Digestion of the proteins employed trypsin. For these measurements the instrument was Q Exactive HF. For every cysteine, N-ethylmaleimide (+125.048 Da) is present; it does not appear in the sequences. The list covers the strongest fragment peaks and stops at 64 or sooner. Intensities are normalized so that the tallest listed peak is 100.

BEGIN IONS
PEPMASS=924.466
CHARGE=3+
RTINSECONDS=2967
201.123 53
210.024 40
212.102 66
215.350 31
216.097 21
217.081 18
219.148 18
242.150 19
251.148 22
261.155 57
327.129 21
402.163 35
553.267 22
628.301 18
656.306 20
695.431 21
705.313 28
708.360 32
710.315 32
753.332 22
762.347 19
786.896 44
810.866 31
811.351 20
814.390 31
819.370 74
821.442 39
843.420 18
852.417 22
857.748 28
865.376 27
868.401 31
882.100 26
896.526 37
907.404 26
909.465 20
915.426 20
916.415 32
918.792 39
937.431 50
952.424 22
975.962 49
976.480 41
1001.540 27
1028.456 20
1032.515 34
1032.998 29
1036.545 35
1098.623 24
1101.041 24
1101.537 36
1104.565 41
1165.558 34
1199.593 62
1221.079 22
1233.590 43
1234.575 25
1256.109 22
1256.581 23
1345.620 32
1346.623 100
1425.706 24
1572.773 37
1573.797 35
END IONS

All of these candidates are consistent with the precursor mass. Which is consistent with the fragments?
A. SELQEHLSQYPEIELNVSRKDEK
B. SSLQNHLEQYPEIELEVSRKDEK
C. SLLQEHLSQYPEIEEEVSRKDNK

Choose C, SLLQEHLSQYPEIEEEVSRKDNK. Per candidate, the matched b and y ions number 1 for A, 0 for B and 16 for C.

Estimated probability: 99%
Ion assignments:
| m/z | ion |
|---|---|
| 261.155 | y2 |
| 1104.565 | y9 |
| 1233.590 | y10 |
| 1572.773 | y13 |
| 786.896 | y13 2+ |
| 975.962 | y16 2+ |
| 1032.515 | y17 2+ |
| 1101.041 | y18 2+ |
| 1165.558 | y19 2+ |
| 201.123 | b2 |
| 708.360 | b6 |
| 821.442 | b7 |
| 1036.545 | b9 |
| 1199.593 | b10 |
| 1425.706 | b12 |
| 1256.109 | b21 2+ |
| 1221.079 | y20-NH3 2+ |
| 918.792 | parent-NH3 3+ |
| 1101.537 | y18 2+ isotope |